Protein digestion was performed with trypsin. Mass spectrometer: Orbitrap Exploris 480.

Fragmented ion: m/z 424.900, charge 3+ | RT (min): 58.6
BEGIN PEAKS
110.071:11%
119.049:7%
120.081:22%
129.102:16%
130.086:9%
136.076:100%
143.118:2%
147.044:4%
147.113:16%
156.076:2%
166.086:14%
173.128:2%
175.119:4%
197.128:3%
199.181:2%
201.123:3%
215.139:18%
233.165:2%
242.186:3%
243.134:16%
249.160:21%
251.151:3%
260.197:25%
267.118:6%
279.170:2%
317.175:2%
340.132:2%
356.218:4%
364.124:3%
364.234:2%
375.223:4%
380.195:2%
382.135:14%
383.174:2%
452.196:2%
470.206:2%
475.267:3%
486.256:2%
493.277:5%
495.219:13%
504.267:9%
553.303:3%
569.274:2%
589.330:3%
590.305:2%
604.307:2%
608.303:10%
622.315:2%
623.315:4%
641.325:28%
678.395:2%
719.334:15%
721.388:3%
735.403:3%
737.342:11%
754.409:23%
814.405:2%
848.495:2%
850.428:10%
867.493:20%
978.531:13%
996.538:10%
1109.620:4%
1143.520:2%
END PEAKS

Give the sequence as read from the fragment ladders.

The precursor appears at m/z 424.900 with charge 3+; its neutral mass is 1271.678 Da.

y ions read from the C-terminal end; the starting point is water plus a proton (19.018):
y1 147.113: +128.095 = K
y2 260.197: +113.084 = L/I
y3 375.223: +115.026 = D
y4 504.267: +129.044 = E
y5 641.325: +137.058 = H
y6 754.409: +113.084 = L/I
y7 867.493: +113.084 = L/I
y8 996.538: +129.045 = E
y9 1109.620: +113.082 = L/I
Whole peptide (MH+) minus the last y ion: 163.07 = Y

This spectrum was matched to YLELLHEDLK, which has a computed mass of 1271.676 Da. The mass differences alone cannot distinguish L from I.

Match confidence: 99%
Peak assignments: Imm-H (110.071) | y1-H2O (129.102) | y1-NH3 (130.086) | Imm-Y (136.076) | y1 (147.113) | int(LE-CO) (215.139) | y2-H2O (242.186) | int(LE) (243.134) | a2 (249.160) | int(LH) (251.151) | y2 (260.197) | int(LEL) (356.218) | int(HED-H2O) (364.124) | int(LLH) (364.234) | y3 (375.223) | int(LHE) (380.195) | int(HED) (382.135) | y4-H2O (486.256) | int(ELLH) (493.277) | int(LHED) (495.219) | y4 (504.267) | y5-H2O (623.315) | y5 (641.325) | y6 (754.409) | y7 (867.493) | y8-H2O (978.531) | y8 (996.538) | y9 (1109.620)